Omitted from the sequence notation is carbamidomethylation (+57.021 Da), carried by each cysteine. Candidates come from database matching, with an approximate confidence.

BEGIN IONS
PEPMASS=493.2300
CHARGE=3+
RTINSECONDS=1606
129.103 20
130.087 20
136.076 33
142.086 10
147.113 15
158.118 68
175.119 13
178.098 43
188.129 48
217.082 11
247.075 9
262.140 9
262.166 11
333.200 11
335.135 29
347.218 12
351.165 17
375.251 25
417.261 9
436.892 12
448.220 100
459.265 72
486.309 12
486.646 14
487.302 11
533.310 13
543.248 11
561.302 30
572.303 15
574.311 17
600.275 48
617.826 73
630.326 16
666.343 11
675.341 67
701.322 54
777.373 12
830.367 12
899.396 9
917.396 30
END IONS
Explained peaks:
- 147.11: y1 +K
- 262.14: y2 +D
- 543.25: y5 +GSH
- 600.28: y6 +G
- 701.32: y7 +T
- 351.17: y7²⁺
- 830.37: y8 +E
- 917.40: y9 +S
- 777.37: b6
- 129.10: y1-H2O
- 130.09: y1-NH3
- 136.08: Y immonium
Call: [+42.0106]-YELISETGGSHDK
Match probability: 99%
Monoisotopic mass: 1476.6733 Da
Intensity explained: 27%
Bonds covered: 7 of 12
Measured neutral mass: 1476.668 Da
Order not shown by the fragments: Y1-I4, G9-H11

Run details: The origin of the sample is Homo sapiens. Conditions of this sample: run type: fraction series; strain: HEK293; material: cells; dose: 250 µg peptide; fraction: 04. Digestion was done with trypsin. Fragmentation mode: HCD.